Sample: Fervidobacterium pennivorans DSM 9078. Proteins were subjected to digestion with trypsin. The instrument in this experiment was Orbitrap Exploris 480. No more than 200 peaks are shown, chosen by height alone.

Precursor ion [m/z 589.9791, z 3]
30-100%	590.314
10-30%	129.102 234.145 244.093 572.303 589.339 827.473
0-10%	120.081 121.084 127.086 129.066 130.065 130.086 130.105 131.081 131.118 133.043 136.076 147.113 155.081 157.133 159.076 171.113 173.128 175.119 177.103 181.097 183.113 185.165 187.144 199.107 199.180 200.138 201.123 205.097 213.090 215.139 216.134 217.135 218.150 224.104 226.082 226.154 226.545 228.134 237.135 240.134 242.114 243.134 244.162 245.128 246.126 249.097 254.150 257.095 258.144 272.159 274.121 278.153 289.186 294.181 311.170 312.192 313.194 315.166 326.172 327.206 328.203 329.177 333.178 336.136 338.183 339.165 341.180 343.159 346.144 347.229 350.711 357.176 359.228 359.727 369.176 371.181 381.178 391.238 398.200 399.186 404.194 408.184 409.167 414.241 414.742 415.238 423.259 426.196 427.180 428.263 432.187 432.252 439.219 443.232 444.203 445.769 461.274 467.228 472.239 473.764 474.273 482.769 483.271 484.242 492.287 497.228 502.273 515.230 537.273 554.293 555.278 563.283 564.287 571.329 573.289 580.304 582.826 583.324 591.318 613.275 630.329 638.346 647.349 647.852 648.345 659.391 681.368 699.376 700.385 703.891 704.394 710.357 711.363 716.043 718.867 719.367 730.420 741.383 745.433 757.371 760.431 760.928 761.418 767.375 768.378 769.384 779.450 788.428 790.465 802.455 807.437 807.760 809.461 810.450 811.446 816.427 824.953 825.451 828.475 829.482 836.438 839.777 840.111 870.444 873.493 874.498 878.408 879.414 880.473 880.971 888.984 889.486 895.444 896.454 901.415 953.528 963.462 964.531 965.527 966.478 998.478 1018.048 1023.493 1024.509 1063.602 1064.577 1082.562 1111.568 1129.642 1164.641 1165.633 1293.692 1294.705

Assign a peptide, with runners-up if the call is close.
- KPKPFFGAQGFMVN(+0.98)AK: 0.99

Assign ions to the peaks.
129.102 (y1-H2O) | 120.081 (F immonium) | 147.113 (y1) | 767.375 (y7) | 218.150 (y2) | 226.154 (b2) | 130.086 (y1-NH3) | 201.123 (y2-NH3) | 563.283 (y5) | 333.178 (y3) | 873.493 (b8) | 768.378 (y7 iso1) | 878.408 (y8-NH3) | 710.357 (y6) | 432.252 (y4) | 802.455 (b7) | 200.138 (y2-H2O) | 1023.493 (y10) | 879.414 (y8-NH3 iso1) | 745.433 (b6) | 874.498 (b8 iso1) | 966.478 (y9) | 895.444 (y8) | 769.384 (y7 iso2) | 315.166 (y3-H2O) | 564.287 (y5 iso1) | 130.105 (y1-H2O iso1) | 896.454 (y8 iso1) | 121.084 (F immonium iso1) | 711.363 (y6 iso1)